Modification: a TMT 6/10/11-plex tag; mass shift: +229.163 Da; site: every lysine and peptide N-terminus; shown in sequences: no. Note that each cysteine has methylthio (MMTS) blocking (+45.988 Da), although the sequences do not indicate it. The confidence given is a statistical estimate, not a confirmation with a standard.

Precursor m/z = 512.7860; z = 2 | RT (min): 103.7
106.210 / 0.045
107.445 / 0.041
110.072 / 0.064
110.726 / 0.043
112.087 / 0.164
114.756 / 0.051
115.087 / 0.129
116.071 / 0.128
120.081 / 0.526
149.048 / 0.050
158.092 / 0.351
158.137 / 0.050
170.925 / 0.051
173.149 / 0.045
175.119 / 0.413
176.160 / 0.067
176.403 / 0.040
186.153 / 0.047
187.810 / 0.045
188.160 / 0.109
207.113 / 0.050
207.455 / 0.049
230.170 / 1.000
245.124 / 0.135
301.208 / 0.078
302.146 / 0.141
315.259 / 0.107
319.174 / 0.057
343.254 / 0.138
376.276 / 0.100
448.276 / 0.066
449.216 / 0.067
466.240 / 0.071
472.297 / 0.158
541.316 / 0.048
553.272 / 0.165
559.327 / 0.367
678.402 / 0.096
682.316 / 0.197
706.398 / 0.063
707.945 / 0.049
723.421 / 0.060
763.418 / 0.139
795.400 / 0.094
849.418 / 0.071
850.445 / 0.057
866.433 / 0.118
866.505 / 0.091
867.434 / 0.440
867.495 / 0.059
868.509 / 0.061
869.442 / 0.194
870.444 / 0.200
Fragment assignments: y1 at 175.119 | y3 at 319.174 | y4 at 466.240 | y5 at 553.272 | y6 at 682.316 | b1 at 343.254 | b2 at 472.297 | b3 at 559.327 | b4 at 706.398 | b5 at 763.418 | b6 at 850.445 | y1-NH3 at 158.092 | y2-NH3 at 245.124 | y3-NH3 at 302.146 | y4-NH3 at 449.216 | b3-H2O at 541.316 | a1 at 315.259 | a4 at 678.402 | immonium R-NH3 at 112.087 | immonium F at 120.081 | cleaved tag at 230.170
Best match: IESFGSR
ID confidence: 0.95
Theoretical neutral mass: 1023.5552 Da
Precursor error: +2.2 ppm
Explained intensity: 62%
Backbone bonds with an ion: 6 of 6

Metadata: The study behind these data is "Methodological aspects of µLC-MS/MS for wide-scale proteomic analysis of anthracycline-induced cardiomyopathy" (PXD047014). The material is from Oryctolagus cuniculus. The sample: strain: New Zealand White; material: left ventricular myocardium; tmt channels: daunorubicin-treated and saline control, 3 animals each. The proteins were cleaved with trypsin. Acquisition details: instrument Q Exactive, fragmentation HCD.